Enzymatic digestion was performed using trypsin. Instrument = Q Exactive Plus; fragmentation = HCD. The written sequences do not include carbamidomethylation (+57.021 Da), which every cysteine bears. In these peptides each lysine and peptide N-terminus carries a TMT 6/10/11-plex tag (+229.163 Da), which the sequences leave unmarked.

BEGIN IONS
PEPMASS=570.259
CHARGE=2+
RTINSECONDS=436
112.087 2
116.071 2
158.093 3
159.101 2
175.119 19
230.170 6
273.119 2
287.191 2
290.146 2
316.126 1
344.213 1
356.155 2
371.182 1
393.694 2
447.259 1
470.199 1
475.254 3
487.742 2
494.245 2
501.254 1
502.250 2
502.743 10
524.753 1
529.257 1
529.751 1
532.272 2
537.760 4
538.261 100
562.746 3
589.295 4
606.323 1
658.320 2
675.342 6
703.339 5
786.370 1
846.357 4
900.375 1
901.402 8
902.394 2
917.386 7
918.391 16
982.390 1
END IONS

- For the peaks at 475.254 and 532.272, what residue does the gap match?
  A gap of 57.018 fits glycine (G), residue mass 57.021.

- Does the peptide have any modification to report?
  Reportable modification: yes; oxidation on M7.

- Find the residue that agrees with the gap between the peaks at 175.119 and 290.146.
  Gap 115.027: aspartate (D), residue mass 115.027.

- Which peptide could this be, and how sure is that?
  1. GGMGGNM[Oxidation]DR (0.99)

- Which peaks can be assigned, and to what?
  {"112.087": "imm. R-NH3", "158.093": "y1-NH3", "175.119": "y1", "230.170": "cleaved tag", "273.119": "y2-NH3", "287.191": "b1", "290.146": "y2", "344.213": "b2", "447.259": "a3", "475.254": "b3", "532.272": "b4", "538.261": "precursor-CH4SO++", "589.295": "b5", "675.342": "a6", "703.339": "b6", "786.370": "b7-CH4SO", "901.402": "b8-CH4SO"}

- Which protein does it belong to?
  Myelin expression factor 2 (MYEF2, A0A8V0Z5S9), residues 430 to 438.

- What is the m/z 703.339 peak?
  The ion b6 accounts for m/z 703.339: the first 6 residues (GGMGGN), charge 1+.